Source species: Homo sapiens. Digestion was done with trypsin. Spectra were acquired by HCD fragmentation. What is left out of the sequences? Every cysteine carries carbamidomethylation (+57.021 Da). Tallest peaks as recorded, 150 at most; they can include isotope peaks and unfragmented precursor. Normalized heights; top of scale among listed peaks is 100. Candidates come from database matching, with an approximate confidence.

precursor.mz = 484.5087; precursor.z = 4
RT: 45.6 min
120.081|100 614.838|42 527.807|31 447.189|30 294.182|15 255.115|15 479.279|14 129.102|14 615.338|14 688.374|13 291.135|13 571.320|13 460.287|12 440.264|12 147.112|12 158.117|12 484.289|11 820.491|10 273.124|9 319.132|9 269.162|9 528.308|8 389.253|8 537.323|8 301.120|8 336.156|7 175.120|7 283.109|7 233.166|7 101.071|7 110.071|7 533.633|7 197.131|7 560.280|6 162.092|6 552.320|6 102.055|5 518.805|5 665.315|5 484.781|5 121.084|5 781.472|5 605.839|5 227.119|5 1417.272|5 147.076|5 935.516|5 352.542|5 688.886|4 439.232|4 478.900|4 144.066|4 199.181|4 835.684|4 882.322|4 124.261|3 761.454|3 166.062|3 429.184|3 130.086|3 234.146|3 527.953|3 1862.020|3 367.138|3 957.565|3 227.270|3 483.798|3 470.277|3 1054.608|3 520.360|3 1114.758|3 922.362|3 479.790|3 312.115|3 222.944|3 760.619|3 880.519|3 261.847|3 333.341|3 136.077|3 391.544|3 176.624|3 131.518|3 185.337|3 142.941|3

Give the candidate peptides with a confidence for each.
(+42.01)-EFQLFSSPHGKDLLFK
Match probability: 99%

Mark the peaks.
  101.071 immonium Q
  102.055 immonium E
  110.071 immonium H
  120.081 immonium F
  121.084 immonium F M+1
  129.102 y1-H2O
  130.086 y1-NH3
  144.066 a1
  147.112 y1
  291.135 a2
  294.182 y2
  301.120 b2-H2O
  319.132 b2
  389.253 y3-H2O
  429.184 b3-H2O
  447.189 b3
  470.277 y8-H2O^2+
  479.279 y8^2+
  518.805 y9-H2O^2+
  520.360 y4
  527.807 y9^2+
  528.308 y9^2+ M+1
  560.280 b4
  571.320 y10^2+
  605.839 y11-H2O^2+
  614.838 y11^2+
  615.338 y11^2+ M+1
  688.374 y12^2+
  820.491 y7
  957.565 y8
  1054.608 y9

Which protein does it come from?
Serotransferrin (TF, P02787), residues 300 to 315.

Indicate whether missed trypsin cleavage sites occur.
The count is 1, after K11.

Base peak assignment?
m/z 120.081 corresponds to immonium F, i.e. the immonium ion of phenylalanine.

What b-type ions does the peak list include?
b2, b3 and b4.